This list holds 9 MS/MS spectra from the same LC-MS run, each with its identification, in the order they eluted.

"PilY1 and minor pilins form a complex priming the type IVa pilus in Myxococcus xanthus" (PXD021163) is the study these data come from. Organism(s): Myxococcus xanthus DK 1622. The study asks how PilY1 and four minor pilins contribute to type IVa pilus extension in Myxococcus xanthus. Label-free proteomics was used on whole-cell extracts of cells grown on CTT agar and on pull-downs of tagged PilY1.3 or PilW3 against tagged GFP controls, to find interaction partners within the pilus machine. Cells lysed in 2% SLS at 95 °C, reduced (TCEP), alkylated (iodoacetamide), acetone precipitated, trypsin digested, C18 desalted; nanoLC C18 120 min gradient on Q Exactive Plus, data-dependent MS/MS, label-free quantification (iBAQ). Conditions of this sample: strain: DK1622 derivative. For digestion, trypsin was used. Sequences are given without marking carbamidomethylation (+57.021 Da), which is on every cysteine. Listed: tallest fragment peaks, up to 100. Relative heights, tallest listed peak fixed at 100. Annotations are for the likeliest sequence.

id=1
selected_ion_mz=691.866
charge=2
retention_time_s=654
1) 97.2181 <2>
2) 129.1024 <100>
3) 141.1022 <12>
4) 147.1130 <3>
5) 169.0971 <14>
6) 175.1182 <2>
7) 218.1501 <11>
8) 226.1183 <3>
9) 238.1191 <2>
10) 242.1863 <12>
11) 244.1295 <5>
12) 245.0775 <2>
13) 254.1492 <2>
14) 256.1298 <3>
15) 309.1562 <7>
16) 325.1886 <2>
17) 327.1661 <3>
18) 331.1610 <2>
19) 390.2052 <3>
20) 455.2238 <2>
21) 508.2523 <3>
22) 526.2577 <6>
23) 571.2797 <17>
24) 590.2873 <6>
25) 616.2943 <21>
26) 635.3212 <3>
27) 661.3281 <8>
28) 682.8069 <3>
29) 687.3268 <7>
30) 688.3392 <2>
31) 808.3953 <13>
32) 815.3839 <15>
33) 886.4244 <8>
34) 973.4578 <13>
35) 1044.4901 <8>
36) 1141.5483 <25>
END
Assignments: 147.1130 [y1], 218.1501 [y2], 616.2943 [y6], 687.3268 [y7], 815.3839 [y9], 886.4244 [y10], 973.4578 [y11], 1044.4901 [y12], 1141.5483 [y13], 571.2797 [y13^2], 635.3212 [y14^2], 242.1863 [b2], 129.1024 [y1-H2O], 141.1022 [internal-PA-CO], 169.0971 [internal-PA], 238.1191 [internal-PAS-H2O], 256.1298 [internal-PAS], 327.1661 [internal-PASA], 455.2238 [internal-PASAGA]
Call: LKPASAGAAPEGDAK (almost certain)
Elemental formula: C59H99N17O21

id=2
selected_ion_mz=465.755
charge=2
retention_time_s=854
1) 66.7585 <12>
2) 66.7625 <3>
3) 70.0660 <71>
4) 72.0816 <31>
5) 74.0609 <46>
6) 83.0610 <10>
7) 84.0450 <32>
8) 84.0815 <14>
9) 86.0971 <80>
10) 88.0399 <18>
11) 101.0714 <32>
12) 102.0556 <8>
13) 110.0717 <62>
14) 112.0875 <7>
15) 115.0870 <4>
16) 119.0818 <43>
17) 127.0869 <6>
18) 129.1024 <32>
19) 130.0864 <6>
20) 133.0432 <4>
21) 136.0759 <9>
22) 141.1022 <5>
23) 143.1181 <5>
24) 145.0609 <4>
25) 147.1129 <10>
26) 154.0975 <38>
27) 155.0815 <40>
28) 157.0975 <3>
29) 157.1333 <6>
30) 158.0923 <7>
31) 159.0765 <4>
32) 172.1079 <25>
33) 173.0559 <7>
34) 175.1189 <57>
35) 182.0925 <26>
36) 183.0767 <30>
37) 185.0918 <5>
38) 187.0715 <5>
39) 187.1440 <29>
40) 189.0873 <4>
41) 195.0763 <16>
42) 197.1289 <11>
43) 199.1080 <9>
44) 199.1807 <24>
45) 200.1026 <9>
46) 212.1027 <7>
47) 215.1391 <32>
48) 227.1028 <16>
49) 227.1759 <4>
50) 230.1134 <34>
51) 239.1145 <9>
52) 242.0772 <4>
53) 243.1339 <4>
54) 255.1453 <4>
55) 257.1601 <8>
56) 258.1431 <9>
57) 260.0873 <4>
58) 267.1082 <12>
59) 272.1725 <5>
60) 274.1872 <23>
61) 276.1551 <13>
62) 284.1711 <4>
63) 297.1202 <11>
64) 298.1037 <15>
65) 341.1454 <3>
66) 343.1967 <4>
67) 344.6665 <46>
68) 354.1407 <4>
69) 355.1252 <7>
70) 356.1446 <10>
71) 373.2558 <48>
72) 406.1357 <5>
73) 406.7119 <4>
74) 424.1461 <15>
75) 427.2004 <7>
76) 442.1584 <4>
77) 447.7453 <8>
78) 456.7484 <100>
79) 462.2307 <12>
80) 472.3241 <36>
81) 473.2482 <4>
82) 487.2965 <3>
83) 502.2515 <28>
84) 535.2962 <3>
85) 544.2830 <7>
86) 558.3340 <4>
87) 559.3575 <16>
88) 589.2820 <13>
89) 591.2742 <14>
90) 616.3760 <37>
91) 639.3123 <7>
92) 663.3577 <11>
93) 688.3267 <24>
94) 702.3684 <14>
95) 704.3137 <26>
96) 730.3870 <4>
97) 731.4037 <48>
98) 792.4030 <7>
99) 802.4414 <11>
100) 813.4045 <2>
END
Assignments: 175.1189 [y1], 274.1872 [y2], 373.2558 [y3], 472.3241 [y4], 559.3575 [y5], 616.3760 [y6], 731.4037 [y7], 802.4414 [y8], 200.1026 [b2], 158.0923 [y1-NH3], 257.1601 [y2-NH3], 182.0925 [b2-H2O], 183.0767 [b2-NH3], 297.1202 [b3-H2O], 298.1037 [b3-NH3], 354.1407 [b4-H2O], 355.1252 [b4-NH3], 442.1584 [b5-NH3], 639.3123 [b7-H2O], 101.0714 [a1], 172.1079 [a2], 456.7484 [precursor-H2O^2], 242.0772 [internal-DGS-H2O], 260.0873 [internal-DGS], 343.1967 [internal-GSVV], 72.0816 [immonium V], 84.0450 [immonium Q-NH3], 88.0399 [immonium D], 112.0875 [immonium R-NH3]
Call: QADGSVVVR (almost certain)
Elemental formula: C38H67N13O14

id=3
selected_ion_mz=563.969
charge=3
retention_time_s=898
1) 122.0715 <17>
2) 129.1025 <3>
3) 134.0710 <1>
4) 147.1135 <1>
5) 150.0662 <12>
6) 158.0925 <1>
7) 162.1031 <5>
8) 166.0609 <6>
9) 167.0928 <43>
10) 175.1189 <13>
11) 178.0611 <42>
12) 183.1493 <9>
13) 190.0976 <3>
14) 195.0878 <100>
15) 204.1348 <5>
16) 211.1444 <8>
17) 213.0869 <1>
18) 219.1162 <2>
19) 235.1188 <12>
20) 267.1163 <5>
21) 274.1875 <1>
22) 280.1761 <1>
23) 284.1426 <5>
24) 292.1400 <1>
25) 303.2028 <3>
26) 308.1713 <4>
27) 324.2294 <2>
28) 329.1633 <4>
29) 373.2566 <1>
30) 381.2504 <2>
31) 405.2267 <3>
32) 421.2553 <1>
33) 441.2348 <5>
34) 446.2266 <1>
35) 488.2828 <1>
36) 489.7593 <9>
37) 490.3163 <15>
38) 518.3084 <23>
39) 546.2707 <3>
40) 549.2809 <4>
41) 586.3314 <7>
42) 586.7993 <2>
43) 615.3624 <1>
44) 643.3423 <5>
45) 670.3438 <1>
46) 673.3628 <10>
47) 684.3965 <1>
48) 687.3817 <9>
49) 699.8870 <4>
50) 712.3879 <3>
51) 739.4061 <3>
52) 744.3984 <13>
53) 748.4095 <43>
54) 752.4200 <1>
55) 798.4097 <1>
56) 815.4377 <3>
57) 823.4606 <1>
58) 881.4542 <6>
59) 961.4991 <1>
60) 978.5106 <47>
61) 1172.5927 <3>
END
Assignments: 175.1189 [y1], 274.1875 [y2], 586.3314 [y5], 673.3628 [y6], 744.3984 [y7], 881.4542 [y8], 441.2348 [y8^2], 978.5106 [y9], 489.7593 [y9^2], 1172.5927 [y11], 586.7993 [y11^2], 643.3423 [y12^2], 699.8870 [y13^2], 748.4095 [y14^2], 195.0878 [b2], 292.1400 [b3], 405.2267 [b4], 518.3084 [b5], 712.3879 [b7], 158.0925 [y1-NH3], 549.2809 [y10-H2O^2], 739.4061 [y14-H2O^2], 167.0928 [a2], 490.3163 [a5], 684.3965 [a7], 183.1493 [internal-PL-CO], 211.1444 [internal-PL], 235.1188 [internal-HP], 308.1713 [internal-LGH], 324.2294 [internal-PLL], 381.2504 [internal-PLLG], 421.2553 [internal-LLGH], 615.3624 [internal-PLLGHP]
Call: GHPLLGHPHASPSQVR (almost certain)
Elemental formula: C74H116N26O20

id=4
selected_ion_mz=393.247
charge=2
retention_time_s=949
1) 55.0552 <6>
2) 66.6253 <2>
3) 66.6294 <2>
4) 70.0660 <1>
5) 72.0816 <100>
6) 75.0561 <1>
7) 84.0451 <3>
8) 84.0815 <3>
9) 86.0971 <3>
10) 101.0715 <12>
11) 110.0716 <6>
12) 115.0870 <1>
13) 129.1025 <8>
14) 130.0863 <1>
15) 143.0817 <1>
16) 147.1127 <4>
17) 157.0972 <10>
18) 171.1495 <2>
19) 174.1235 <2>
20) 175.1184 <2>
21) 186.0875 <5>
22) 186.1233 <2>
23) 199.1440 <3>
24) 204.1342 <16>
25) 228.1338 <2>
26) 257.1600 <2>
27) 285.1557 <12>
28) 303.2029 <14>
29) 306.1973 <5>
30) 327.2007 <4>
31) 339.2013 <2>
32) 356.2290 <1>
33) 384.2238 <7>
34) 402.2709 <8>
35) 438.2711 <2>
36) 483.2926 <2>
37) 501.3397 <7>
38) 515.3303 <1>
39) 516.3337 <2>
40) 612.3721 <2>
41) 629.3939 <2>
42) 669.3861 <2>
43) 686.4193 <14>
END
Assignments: 147.1127 [y1], 204.1342 [y2], 303.2029 [y3], 402.2709 [y4], 501.3397 [y5], 629.3939 [y6], 686.4193 [y7], 157.0972 [b2], 285.1557 [b3], 384.2238 [b4], 483.2926 [b5], 130.0863 [y1-NH3], 186.1233 [y2-H2O], 612.3721 [y6-NH3], 669.3861 [y7-NH3], 129.1025 [a2], 257.1600 [a3], 356.2290 [a4], 171.1495 [internal-VV-CO], 186.0875 [internal-GQ], 199.1440 [internal-VV], 228.1338 [internal-QV], 327.2007 [internal-QVV], 72.0816 [immonium V], 84.0451 [immonium Q-NH3], 84.0815 [immonium K-NH3], 101.0715 [immonium Q]
Call: VGQVVVGK (almost certain)
Elemental formula: C35H64N10O10

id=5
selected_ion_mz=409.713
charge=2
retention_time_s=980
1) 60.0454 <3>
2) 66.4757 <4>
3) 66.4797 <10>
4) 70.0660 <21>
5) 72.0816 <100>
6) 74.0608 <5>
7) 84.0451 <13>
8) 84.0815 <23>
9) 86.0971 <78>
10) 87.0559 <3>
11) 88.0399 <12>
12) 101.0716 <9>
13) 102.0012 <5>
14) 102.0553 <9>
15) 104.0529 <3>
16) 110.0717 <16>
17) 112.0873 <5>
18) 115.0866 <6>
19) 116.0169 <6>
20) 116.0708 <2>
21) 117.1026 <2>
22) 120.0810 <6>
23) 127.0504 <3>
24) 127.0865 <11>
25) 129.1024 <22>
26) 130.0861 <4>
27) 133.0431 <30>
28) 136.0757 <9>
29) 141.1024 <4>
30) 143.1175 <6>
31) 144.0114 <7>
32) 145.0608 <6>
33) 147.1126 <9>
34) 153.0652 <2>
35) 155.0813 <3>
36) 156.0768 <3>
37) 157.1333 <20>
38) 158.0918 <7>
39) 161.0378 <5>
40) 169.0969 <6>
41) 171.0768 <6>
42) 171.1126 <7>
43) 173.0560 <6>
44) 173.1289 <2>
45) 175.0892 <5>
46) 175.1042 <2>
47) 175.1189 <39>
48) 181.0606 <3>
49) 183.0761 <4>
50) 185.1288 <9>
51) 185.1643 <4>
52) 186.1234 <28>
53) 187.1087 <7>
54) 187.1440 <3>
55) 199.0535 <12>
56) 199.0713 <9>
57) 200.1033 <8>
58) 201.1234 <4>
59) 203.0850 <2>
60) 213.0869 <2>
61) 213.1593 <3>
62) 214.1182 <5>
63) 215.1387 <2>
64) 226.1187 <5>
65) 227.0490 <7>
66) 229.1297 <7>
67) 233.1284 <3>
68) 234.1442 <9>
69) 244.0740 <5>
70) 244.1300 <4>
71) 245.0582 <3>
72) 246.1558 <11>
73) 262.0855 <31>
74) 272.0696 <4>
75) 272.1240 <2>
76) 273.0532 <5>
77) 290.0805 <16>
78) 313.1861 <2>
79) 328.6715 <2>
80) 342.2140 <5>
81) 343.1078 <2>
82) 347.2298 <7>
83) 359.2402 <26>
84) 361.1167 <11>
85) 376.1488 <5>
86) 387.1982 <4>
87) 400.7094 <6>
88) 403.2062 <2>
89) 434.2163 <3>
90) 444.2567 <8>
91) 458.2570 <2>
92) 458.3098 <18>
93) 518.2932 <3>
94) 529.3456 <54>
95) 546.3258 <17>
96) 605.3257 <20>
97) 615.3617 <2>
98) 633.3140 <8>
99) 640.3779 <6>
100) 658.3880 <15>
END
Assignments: 175.1189 [y1], 246.1558 [y2], 359.2402 [y3], 458.3098 [y4], 529.3456 [y5], 658.3880 [y6], 290.0805 [b2], 361.1167 [b3], 158.0918 [y1-NH3], 229.1297 [y2-NH3], 342.2140 [y3-NH3], 640.3779 [y6-H2O], 272.0696 [b2-H2O], 343.1078 [b3-H2O], 133.0431 [a1], 262.0855 [a2], 400.7094 [precursor-H2O^2], 143.1175 [internal-AV-CO], 157.1333 [internal-LA-CO], 171.1126 [internal-AV], 185.1288 [internal-LA], 185.1643 [internal-VL-CO], 213.1593 [internal-VL], 72.0816 [immonium V], 84.0451 [immonium E-H2O], 86.0971 [immonium L/I], 102.0553 [immonium E], 112.0873 [immonium R-NH3]
Call: CEAVLAR (almost certain)
Elemental formula: C33H59N11O11S

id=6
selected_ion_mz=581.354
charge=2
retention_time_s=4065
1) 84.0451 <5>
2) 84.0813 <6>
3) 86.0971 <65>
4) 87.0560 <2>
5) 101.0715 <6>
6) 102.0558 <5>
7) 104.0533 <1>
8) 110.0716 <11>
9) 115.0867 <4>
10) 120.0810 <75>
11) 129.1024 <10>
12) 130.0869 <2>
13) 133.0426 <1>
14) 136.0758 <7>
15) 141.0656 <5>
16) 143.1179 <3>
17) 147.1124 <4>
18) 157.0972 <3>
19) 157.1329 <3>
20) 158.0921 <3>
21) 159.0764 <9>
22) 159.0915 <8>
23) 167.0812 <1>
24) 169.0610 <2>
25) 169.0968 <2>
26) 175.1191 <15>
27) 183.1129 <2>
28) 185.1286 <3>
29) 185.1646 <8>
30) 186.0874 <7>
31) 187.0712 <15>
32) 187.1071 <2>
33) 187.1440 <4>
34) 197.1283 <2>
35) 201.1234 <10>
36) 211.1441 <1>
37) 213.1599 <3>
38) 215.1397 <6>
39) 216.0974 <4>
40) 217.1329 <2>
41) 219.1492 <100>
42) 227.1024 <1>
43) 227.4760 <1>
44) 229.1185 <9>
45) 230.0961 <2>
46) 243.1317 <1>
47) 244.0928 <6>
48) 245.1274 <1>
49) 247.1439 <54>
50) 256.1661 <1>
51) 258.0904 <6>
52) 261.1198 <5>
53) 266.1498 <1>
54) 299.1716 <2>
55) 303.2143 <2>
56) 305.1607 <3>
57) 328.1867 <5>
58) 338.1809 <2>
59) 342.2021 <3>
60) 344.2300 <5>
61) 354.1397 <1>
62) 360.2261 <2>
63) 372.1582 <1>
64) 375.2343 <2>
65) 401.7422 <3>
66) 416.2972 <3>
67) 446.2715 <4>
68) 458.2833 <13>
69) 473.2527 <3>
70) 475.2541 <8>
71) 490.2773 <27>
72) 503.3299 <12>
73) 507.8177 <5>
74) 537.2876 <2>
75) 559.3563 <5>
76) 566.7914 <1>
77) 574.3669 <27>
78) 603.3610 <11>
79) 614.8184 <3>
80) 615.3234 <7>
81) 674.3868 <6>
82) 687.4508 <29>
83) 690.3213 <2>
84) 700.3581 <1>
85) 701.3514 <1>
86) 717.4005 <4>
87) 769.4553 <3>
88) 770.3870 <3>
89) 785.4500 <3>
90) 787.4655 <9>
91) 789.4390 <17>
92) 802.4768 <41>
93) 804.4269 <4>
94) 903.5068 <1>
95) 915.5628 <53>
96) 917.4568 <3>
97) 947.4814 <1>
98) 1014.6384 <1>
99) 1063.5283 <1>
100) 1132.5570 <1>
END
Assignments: 147.1124 [y1], 303.2143 [y2], 416.2972 [y3], 503.3299 [y4], 574.3669 [y5], 687.4508 [y6], 344.2300 [y6^2], 802.4768 [y7], 401.7422 [y7^2], 915.5628 [y8], 458.2833 [y8^2], 1014.6384 [y9], 507.8177 [y9^2], 247.1439 [b2], 360.2261 [b3], 475.2541 [b4], 129.1024 [y1-H2O], 130.0869 [y1-NH3], 785.4500 [y7-NH3], 219.1492 [a2], 141.0656 [internal-AS-H2O], 157.1329 [internal-LA-CO], 159.0764 [internal-AS], 183.1129 [internal-SL-H2O], 185.1286 [internal-LA], 185.1646 [internal-VI-CO], 201.1234 [internal-SL], 213.1599 [internal-VI], 229.1185 [internal-ID], 328.1867 [internal-VID], 342.2021 [internal-IDL], 84.0813 [immonium K-NH3], 86.0971 [immonium L/I], 120.0810 [immonium F]
Call: FVIDLASLRK (almost certain)
Elemental formula: C54H92N14O14

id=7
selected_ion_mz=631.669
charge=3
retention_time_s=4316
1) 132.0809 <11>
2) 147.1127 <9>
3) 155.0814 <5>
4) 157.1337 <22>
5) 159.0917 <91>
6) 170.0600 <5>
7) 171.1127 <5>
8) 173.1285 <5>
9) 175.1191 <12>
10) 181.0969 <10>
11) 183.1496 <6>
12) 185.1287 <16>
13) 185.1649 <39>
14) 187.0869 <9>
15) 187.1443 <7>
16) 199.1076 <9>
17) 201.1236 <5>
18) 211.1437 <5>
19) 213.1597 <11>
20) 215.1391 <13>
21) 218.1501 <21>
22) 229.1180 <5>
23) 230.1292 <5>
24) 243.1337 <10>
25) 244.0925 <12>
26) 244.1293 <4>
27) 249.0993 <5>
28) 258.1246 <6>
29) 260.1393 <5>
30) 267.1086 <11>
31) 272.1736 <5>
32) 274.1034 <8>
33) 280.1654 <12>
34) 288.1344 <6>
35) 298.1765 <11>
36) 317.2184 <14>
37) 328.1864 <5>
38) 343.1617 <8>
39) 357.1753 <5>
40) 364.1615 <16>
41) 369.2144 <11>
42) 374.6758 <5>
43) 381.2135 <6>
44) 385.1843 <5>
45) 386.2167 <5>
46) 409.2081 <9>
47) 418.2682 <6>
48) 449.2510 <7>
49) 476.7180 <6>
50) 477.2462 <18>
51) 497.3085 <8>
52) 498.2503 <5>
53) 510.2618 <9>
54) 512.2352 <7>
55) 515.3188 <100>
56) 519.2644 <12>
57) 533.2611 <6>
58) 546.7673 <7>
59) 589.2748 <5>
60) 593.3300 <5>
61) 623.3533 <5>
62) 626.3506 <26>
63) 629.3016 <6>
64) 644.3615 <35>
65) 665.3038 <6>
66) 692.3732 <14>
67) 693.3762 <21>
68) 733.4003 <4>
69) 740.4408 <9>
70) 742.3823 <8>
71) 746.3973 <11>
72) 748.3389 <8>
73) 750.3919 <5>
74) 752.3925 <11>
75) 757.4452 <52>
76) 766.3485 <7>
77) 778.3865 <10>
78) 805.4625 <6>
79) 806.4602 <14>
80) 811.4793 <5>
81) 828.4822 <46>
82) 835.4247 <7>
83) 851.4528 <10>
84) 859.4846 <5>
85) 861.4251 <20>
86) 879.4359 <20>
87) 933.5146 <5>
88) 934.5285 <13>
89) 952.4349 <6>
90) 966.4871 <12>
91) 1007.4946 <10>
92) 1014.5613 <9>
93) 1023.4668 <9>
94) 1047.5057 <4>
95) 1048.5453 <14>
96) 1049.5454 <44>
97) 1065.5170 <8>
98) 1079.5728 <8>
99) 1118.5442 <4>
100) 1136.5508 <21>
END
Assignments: 147.1127 [y1], 218.1501 [y2], 317.2184 [y3], 418.2682 [y4], 515.3188 [y5], 644.3615 [y6], 757.4452 [y7], 828.4822 [y8], 1014.5613 [y9], 211.1437 [b2], 477.2462 [b4], 778.3865 [b7], 879.4359 [b8], 1065.5170 [b9], 533.2611 [b9^2], 1136.5508 [b10], 201.1236 [y2-NH3], 497.3085 [y5-H2O], 626.3506 [y6-H2O], 861.4251 [b8-H2O], 1047.5057 [b9-H2O], 1118.5442 [b10-H2O], 183.1496 [a2], 449.2510 [a4], 750.3919 [a7], 155.0814 [internal-PG], 157.1337 [internal-AI-CO], 171.1127 [internal-VA], 181.0969 [internal-PT-H2O], 185.1287 [internal-AI], 199.1076 [internal-PT], 215.1391 [internal-IE-CO], 230.1292 [internal-WA-CO], 243.1337 [internal-IE], 249.0993 [internal-EH-H2O], 258.1246 [internal-WA], 260.1393 [internal-TW-CO], 267.1086 [internal-EH], 280.1654 [internal-PTV-H2O], 288.1344 [internal-TW], 298.1765 [internal-PTV], 364.1615 [internal-PEH], 369.2144 [internal-PTVA], 589.2748 [internal-PGFTW], 665.3038 [internal-PEHPGF], 159.0917 [immonium W]
Call: LPEHPGFTWAIEPTVAK (almost certain)
Elemental formula: C90H133N21O24
Looks chimeric with: VIDGAIGAEFLR (2+), giving 175.1191 [y1], 213.1597 [b2], 328.1864 [b3], 692.3732 [y6], 933.5146 [y9], 1048.5453 [y10]

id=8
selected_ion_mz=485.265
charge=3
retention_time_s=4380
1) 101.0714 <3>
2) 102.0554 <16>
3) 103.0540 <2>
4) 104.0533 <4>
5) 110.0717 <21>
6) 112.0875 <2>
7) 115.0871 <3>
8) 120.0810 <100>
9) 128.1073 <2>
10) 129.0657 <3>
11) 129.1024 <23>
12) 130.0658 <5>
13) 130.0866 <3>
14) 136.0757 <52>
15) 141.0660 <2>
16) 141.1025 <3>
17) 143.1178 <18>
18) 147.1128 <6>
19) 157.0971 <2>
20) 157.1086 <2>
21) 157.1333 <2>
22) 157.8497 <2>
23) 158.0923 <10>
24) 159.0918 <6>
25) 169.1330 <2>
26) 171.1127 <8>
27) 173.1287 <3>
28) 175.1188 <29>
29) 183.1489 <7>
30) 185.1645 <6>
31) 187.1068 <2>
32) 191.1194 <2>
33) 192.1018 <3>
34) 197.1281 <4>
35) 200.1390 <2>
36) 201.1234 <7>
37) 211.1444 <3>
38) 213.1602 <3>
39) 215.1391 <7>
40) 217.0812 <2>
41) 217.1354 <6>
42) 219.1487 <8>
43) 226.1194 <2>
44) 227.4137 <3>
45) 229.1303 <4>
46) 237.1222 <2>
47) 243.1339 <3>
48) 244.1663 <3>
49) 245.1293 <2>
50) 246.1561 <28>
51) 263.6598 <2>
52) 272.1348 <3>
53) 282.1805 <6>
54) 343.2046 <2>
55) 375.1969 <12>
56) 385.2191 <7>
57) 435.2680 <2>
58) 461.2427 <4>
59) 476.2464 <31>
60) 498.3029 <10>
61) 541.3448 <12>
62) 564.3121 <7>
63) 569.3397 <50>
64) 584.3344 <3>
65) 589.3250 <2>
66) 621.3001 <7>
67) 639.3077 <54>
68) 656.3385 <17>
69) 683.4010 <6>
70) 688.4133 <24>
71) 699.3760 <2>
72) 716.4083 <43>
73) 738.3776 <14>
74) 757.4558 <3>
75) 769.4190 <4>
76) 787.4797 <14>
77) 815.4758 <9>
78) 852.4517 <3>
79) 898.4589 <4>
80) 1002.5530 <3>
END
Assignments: 175.1188 [y1], 246.1561 [y2], 375.1969 [y3], 476.2464 [y4], 639.3077 [y5], 738.3776 [y6], 272.1348 [b2], 385.2191 [b3], 498.3029 [b4], 569.3397 [b5], 716.4083 [b6], 815.4758 [b7], 157.1086 [y1-H2O], 158.0923 [y1-NH3], 229.1303 [y2-NH3], 621.3001 [y5-H2O], 699.3760 [b6-NH3], 541.3448 [a5], 688.4133 [a6], 787.4797 [a7], 102.0554 [immonium E], 112.0875 [immonium R-NH3], 120.0810 [immonium F], 136.0757 [immonium Y]
Call: RDLLAFVYTEAR (almost certain)
Elemental formula: C66H104N18O19

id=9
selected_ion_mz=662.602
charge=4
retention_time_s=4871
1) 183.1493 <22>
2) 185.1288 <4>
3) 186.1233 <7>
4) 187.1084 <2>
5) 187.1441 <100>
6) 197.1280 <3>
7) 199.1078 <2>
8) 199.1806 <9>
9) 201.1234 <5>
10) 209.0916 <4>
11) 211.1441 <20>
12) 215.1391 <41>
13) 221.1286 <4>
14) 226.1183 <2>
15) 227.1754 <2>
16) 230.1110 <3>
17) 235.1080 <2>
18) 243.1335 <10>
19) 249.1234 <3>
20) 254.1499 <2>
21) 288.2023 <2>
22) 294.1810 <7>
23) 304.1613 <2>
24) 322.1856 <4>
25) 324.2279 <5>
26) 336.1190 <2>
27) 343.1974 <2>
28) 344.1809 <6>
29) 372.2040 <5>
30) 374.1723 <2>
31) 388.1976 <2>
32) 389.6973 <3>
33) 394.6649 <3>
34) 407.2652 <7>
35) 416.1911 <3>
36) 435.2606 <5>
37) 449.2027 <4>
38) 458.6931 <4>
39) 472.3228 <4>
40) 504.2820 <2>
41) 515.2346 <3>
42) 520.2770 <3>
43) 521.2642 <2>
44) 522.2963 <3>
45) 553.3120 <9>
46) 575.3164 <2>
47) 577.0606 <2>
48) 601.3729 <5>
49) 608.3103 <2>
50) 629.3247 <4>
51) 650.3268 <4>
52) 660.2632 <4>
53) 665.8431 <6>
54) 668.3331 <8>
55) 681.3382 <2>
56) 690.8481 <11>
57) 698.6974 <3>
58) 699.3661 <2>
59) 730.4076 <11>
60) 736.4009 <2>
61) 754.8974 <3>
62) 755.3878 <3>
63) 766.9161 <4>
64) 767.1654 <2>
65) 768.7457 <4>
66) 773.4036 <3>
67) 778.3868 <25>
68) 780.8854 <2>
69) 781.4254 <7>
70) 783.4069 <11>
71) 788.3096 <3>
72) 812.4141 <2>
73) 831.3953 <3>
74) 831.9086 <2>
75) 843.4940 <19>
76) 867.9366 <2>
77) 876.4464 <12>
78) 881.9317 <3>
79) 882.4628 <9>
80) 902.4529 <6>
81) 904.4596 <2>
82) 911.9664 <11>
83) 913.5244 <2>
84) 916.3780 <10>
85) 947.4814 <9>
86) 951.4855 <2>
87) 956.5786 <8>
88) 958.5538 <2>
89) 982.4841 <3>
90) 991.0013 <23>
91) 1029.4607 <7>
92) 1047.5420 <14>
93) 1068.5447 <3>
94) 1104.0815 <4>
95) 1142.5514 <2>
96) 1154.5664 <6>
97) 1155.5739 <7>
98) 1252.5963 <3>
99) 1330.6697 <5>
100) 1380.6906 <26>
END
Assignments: 553.3120 [y4], 668.3331 [y5], 781.4254 [y6], 882.4628 [y7], 1068.5447 [y8], 1155.5739 [y9], 1380.6906 [y11], 690.8481 [y11^2], 754.8974 [y12^2], 783.4069 [y13^2], 876.4464 [y14^2], 911.9664 [y15^2], 608.3103 [y15^3], 947.4814 [y16^2], 991.0013 [y17^2], 1047.5420 [y18^2], 698.6974 [y18^3], 1104.0815 [y19^2], 736.4009 [y19^3], 768.7457 [y20^3], 215.1391 [b2], 344.1809 [b3], 650.3268 [y5-H2O], 867.9366 [y14-NH3^2], 982.4841 [y17-NH3^2], 197.1280 [b2-H2O], 187.1441 [a2], 183.1493 [internal-PI-CO], 186.1233 [internal-GK], 199.1806 [internal-II-CO], 201.1234 [internal-IS], 211.1441 [internal-PI], 226.1183 [internal-PQ], 227.1754 [internal-II], 243.1335 [internal-IE], 324.2279 [internal-PII], 343.1974 [internal-ISAA], 372.2040 [internal-WGK], 416.1911 [internal-SAAW]
Call: TIEPIISAAWGKPQSWTLDSYRK (almost certain)
Elemental formula: C122H187N31O35